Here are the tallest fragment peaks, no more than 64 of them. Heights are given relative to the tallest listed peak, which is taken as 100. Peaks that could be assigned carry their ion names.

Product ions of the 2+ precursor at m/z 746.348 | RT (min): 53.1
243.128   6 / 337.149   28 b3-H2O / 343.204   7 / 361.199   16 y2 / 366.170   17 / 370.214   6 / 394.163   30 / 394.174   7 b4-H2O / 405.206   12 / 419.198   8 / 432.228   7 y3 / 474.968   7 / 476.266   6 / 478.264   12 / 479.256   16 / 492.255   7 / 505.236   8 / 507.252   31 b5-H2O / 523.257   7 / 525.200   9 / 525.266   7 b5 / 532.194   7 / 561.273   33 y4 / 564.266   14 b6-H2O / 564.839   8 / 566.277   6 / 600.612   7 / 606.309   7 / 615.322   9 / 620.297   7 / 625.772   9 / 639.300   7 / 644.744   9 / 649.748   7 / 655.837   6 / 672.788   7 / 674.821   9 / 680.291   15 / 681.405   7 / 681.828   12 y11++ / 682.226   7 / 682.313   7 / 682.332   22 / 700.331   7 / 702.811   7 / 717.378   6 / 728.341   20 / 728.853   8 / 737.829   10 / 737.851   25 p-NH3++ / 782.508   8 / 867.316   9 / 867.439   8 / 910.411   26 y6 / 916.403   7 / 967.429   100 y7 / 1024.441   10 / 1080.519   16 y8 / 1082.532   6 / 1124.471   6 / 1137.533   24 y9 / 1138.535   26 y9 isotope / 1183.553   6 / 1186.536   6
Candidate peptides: {"EPQGLGYWEAWR": "99%"}
PTMs: none
Calculated mass: 1490.6943 Da
Share of listed intensity explained: 46%
Specificity: one end was not made by the enzyme
Stretches of unproven order: P2-Q3, Y7-W8, W11-R12

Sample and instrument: Experimental condition: organism: Macaca fascicularis; material: sperm. The proteins had been digested by trypsin. The measurements were made on timsTOF Pro.